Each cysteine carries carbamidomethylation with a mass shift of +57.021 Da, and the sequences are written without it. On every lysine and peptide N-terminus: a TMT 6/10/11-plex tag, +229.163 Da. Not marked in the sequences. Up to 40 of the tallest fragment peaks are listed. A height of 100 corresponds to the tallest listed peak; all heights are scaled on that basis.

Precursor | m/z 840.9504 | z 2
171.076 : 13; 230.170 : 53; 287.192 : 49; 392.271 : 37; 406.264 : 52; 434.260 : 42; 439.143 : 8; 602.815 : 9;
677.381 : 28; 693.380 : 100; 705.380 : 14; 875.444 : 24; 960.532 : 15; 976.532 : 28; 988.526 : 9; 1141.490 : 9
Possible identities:
- GFP(+15.99)GTP(+15.99)GLP(+15.99)GM(+15.99)K (toss-up)
Matched peaks:
m/z 693.380: y4
m/z 976.532: y7 +P(+15.99)GL
m/z 287.192: b1 +G
m/z 434.260: b2 +F
m/z 705.380: b5 +P(+15.99)GT
m/z 875.444: b7 +P(+15.99)G
m/z 988.526: b8 +L
m/z 406.264: a2
m/z 677.381: a5
m/z 960.532: a8
m/z 171.076: int. P(+15.99)G
m/z 230.170: whole tag

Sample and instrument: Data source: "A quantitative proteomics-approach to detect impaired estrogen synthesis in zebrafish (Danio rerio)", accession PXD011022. Organism: Danio rerio. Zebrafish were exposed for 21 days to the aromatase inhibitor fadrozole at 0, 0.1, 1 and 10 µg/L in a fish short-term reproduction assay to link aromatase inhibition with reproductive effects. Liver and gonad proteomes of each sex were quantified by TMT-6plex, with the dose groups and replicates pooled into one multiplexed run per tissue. Experimental condition: material: testis; time: 21 days exposure. The enzyme used for digestion was trypsin. Spectra were acquired on Q Exactive.